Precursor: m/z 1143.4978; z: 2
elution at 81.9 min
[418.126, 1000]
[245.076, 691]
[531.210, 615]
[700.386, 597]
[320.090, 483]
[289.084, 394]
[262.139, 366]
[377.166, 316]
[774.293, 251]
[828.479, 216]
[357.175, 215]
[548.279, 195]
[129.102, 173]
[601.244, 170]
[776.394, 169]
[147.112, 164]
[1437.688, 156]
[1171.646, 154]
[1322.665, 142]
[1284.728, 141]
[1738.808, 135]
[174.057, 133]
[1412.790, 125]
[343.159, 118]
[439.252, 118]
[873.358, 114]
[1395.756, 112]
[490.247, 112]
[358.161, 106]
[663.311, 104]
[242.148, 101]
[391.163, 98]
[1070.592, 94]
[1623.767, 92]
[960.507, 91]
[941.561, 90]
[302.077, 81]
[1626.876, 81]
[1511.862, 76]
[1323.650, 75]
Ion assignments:
b3	320.090
y4	548.279
y1-H2O	129.102
y6	776.394
y1	147.112
y12	1437.688
y11	1322.665
y14	1738.808
y5	663.311
y13	1623.767
y8	960.507
b3-H2O	302.077
Candidate peptides:
- N(deam)GM(ox)VEDWDSFQAILDHTYK: very likely
Modifications: deamidation on N1 and oxidation on M3
Chemical formula: C101H144N24O35S
Calculated mass: 2284.9947 Da
Mass error: -6.0 ppm
Matched intensity: 23%
Source protein: Actin-like protein 6A (Actl6a, Q9Z2N8)
Protein positions: 90-108
Order not fixed by the main ion series: N1-M3, V4-E5, S9-Q11, A12-I13, H16-Y18

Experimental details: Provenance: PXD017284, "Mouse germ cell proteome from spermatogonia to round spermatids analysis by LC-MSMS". Sample origin: Mus musculus. The sample: material: male germ cells; fraction: fraction 1. Digestion: trypsin. Fragmentation by HCD; spectra measured on Q Exactive HF.